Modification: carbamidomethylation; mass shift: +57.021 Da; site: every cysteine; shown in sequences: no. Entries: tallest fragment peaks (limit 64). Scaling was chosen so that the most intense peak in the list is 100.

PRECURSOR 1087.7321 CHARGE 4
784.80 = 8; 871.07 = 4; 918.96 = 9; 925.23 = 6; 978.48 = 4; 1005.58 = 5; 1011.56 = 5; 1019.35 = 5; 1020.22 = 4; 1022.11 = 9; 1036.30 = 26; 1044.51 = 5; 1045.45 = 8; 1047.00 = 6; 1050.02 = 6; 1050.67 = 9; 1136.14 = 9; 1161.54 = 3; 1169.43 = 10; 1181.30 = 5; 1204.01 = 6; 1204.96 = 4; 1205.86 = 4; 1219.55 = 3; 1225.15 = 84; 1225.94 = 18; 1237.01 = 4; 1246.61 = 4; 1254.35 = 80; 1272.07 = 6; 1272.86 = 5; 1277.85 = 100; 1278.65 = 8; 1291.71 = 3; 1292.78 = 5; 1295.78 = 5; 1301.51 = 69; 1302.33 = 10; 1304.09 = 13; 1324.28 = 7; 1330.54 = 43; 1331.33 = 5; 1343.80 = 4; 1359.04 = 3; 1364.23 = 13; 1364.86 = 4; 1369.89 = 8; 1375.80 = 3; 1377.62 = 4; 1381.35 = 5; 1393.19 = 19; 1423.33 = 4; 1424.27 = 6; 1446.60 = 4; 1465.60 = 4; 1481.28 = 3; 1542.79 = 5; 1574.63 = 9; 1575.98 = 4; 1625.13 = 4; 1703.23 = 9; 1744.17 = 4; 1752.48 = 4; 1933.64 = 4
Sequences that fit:
  GISTSAASPAVGTVGMDM(ox)DEDDDFSKWNFYYSPQSSPDKK via the M+1 peak, 60%
  none of these, 40%
Observed mass: 4346.899 Da (M+1 peak)
Peak annotations: 1136.14 y29+++, 1225.15 y32+++, 1237.01 b25++, 1254.35 y33+++, 1277.85 y34+++, 1301.51 b26++ or y35+++, 1330.54 y36+++, 1364.23 y37+++, 1393.19 y38+++, 1423.33 y23++, 1446.60 y12, 1542.79 y13-H2O, 1574.63 y26++, 1703.23 y29++

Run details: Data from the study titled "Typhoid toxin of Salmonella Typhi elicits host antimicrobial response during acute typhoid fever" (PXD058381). Source species: Homo sapiens. Plasma immunodepleted of 14 abundant proteins (MARS-14), acetone precipitated, S-Trap trypsin digestion; nanoLC (125 min gradient, C18) on Orbitrap Elite, label-free quantification with MaxQuant. Experimental condition: material: blood plasma, immunodepleted of 14 abundant proteins. Proteolytic enzyme: trypsin. The fragmentation method was CID, and the measurements were made on LTQ Orbitrap Elite. Low-resolution MS/MS; allow 0.5 m/z on fragment masses.